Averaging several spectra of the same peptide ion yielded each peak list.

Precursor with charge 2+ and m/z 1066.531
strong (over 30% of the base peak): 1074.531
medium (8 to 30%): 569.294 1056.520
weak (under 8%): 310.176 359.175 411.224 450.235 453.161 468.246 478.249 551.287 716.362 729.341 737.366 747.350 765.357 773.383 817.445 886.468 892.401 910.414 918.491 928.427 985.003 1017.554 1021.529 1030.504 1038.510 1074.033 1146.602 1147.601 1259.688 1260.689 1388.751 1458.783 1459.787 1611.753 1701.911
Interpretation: (+43.01)-MQEEIAQLEVTGESGAGLVK
Match confidence: probable
Mods: carbamylation on the N-terminus
Molecular formula: C89H150N24O34S
Protein: Nucleoid-associated protein YbaB (ybaB, P0A8B5)
Protein positions: 24-43
Taxon: Escherichia coli
Stretches of unproven order: M1-I5, A6-Q7, G12-K20
What each peak is: [(817.445, "y9"), (918.491, "y10"), (1017.554, "y11"), (1146.602, "y12"), (1259.688, "y13"), (1458.783, "y15"), (1147.601, "y12 isotope")]

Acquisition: The origin of the sample is Escherichia coli. Frag. method: HCD.